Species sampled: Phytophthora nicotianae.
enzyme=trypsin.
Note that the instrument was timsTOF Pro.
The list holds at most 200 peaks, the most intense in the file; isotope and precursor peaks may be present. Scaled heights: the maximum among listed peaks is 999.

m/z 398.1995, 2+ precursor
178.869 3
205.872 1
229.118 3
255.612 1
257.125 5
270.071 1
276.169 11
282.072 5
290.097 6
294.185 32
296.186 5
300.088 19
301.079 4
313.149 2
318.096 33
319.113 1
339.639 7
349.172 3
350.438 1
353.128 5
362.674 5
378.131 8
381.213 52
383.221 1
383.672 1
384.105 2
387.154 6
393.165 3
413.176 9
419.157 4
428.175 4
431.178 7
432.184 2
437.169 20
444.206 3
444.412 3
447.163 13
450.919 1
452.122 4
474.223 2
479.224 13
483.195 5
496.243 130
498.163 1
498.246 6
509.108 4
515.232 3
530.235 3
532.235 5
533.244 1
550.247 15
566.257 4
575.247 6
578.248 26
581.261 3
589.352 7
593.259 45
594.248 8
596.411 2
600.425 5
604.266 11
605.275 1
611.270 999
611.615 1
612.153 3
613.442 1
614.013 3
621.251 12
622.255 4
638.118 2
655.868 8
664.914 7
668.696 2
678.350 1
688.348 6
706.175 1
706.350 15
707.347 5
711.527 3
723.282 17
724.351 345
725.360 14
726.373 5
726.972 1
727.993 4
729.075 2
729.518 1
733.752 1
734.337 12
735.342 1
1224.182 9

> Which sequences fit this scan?
ALDDSFK
Probability: 99%

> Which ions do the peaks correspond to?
{"294.185": "y2", "381.213": "y3", "496.243": "y4", "611.270": "y5", "724.351": "y6", "362.674": "y6 2+", "479.224": "y4-NH3", "593.259": "y5-H2O", "594.248": "y5-NH3", "706.350": "y6-H2O", "229.118": "internal-LD", "318.096": "internal-DDS", "431.178": "internal-LDDS", "432.184": "internal-LDDS iso1", "707.347": "y6-H2O iso1", "725.360": "y6 iso1"}

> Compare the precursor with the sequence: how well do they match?
Against the calculated m/z of 398.1978, the error is +4.3 ppm.

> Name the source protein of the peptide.
Succinate dehydrogenase [ubiquinone] iron-sulfur subunit, mitochondrial (AM588_10002771, A0A0W8CSB2), residues 234 to 240; it is shared, with other genes numbering 1.

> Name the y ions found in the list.
y2, y3, y4, y5 and y6.